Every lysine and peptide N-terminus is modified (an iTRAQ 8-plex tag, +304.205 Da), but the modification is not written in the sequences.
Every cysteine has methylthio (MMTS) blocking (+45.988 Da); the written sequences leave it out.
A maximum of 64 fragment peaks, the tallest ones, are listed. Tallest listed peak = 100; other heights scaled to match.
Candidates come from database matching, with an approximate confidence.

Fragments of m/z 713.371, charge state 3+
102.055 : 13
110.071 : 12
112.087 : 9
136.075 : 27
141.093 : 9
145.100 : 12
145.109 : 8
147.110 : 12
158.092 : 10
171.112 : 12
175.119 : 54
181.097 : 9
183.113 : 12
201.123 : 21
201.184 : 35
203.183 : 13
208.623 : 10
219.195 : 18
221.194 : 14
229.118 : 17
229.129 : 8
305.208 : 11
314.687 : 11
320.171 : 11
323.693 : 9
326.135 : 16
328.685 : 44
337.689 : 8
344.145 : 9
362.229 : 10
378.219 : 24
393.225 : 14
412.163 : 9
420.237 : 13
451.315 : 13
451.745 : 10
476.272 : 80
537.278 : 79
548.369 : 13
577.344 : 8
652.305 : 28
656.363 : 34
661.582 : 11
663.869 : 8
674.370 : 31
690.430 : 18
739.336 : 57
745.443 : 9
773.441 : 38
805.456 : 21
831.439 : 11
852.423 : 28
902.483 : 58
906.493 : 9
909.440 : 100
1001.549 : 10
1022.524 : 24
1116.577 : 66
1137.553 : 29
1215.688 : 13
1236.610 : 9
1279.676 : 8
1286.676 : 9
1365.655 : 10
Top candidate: GNPTVEVDIGLSDGSFAR (0.99)
PTMs: only the fixed ones
Matched intensity: 67%
Cleavages seen: 14 of 17
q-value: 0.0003
Precursor neutral mass: 2137.091 Da
Order not fixed by the main ion series: P3-T4, G14-S15, F16-A17
Ion assignments:
102.055 : 13 "imm E"
110.071 : 12 "unassigned"
112.087 : 9 "imm R-NH3"
136.075 : 27 "unassigned"
141.093 : 9 "unassigned"
145.100 : 12 "unassigned"
145.109 : 8 "unassigned"
147.110 : 12 "unassigned"
158.092 : 10 "y1-NH3"
171.112 : 12 "int. IG"
175.119 : 54 "y1"
181.097 : 9 "unassigned"
183.113 : 12 "int. TV-H2O"
201.123 : 21 "int. TV"
201.184 : 35 "unassigned"
203.183 : 13 "unassigned"
208.623 : 10 "unassigned"
219.195 : 18 "unassigned"
221.194 : 14 "unassigned"
229.118 : 17 "int. VE"
229.129 : 8 "y2-NH3"
305.208 : 11 "cleaved tag"
314.687 : 11 "unassigned"
320.171 : 11 "unassigned"
323.693 : 9 "unassigned"
326.135 : 16 "int. EVD-H2O"
328.685 : 44 "unassigned"
337.689 : 8 "unassigned"
344.145 : 9 "int. EVD"
362.229 : 10 "b1"
378.219 : 24 "unassigned"
393.225 : 14 "y3"
412.163 : 9 "unassigned"
420.237 : 13 "unassigned"
451.315 : 13 "unassigned"
451.745 : 10 "unassigned"
476.272 : 80 "b2"
537.278 : 79 "y5"
548.369 : 13 "unassigned"
577.344 : 8 "unassigned"
652.305 : 28 "y6"
656.363 : 34 "b4-H2O"
661.582 : 11 "unassigned"
663.869 : 8 "unassigned"
674.370 : 31 "b4"
690.430 : 18 "unassigned"
739.336 : 57 "y7"
745.443 : 9 "a5"
773.441 : 38 "b5"
805.456 : 21 "unassigned"
831.439 : 11 "unassigned"
852.423 : 28 "y8"
902.483 : 58 "b6"
906.493 : 9 "unassigned"
909.440 : 100 "y9"
1001.549 : 10 "b7"
1022.524 : 24 "y10"
1116.577 : 66 "b8"
1137.553 : 29 "y11"
1215.688 : 13 "unassigned"
1236.610 : 9 "y12"
1279.676 : 8 "unassigned"
1286.676 : 9 "b10"
1365.655 : 10 "y13"

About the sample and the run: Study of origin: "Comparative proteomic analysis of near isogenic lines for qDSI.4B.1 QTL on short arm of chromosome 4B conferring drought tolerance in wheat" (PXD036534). The material is from Triticum aestivum. Near-isogenic wheat lines differing at the drought tolerance QTL qDSI.4B.1 on chromosome 4BS (tolerant versus susceptible isolines) were grown under well-watered or drought stress conditions, and flag leaves were sampled 7 days after anthesis. Leaf proteomes were compared by iTRAQ 8-plex labelling to find proteins behind the tolerance, with three biological replicates. Sample details: strain: near-isogenic line pair qDSI.4B.1-8; material: flag leaf; time: 7 days after anthesis; fraction: 8. Digestion was done with trypsin. The measurements were made on Q Exactive HF.